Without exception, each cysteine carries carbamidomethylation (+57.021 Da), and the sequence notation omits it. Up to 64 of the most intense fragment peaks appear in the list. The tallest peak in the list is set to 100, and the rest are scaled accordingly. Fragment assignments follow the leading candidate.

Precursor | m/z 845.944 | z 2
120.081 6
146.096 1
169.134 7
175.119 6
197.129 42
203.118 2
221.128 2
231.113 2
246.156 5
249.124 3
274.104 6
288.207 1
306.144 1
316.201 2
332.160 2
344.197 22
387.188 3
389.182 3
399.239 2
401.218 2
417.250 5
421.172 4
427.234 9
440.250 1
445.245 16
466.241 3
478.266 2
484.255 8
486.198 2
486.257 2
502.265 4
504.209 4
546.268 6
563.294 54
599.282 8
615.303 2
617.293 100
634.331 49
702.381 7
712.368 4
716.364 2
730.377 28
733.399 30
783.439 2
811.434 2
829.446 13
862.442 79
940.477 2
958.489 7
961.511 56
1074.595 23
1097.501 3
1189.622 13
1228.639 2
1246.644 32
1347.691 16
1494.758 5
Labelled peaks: 175.119 is y1 | 246.156 is y2 | 466.241 is y4 | 563.294 is y5 | 634.331 is y6 | 733.399 is y7 | 862.442 is y8 | 961.511 is y9 | 1074.595 is y10 | 1189.622 is y11 | 1246.644 is y12 | 1347.691 is y13 | 1494.758 is y14 | 197.129 is b2 | 344.197 is b3 | 445.245 is b4 | 502.265 is b5 | 617.293 is b6 | 730.377 is b7 | 829.446 is b8 | 958.489 is b9 | 546.268 is y5-NH3 | 1228.639 is y12-H2O | 427.234 is b4-H2O | 484.255 is b5-H2O | 599.282 is b6-H2O | 712.368 is b7-H2O | 811.434 is b8-H2O | 940.477 is b9-H2O | 169.134 is a2 | 316.201 is a3 | 417.250 is a4 | 702.381 is a7 | 221.128 is FT-CO internal | 231.113 is FT-H2O internal | 249.124 is FT internal | 274.104 is TGD internal | 306.144 is GFT internal | 387.188 is TGDL internal | 389.182 is APGY internal | 421.172 is FTGD internal | 120.081 is immonium F
Candidate sequences: {"(+26.02)-LGFTGDLVEVAPGYAR": "highly likely, 85%"}
PTMs: an acetaldehyde adduct on the N-terminus; Cleavages seen: 13 of 15; Species: Synechocystis sp.; Measured neutral mass: 1689.873 Da; Residues whose order the peaks leave open: L1-G2, G13-Y14

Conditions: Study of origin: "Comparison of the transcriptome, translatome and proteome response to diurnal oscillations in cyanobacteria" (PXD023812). The sample was taken from Synechocystis sp. PCC 6803 substr. GT-I. Proteins were cut into peptides with trypsin. Recorded with HCD fragmentation (instrument: Q Exactive HF).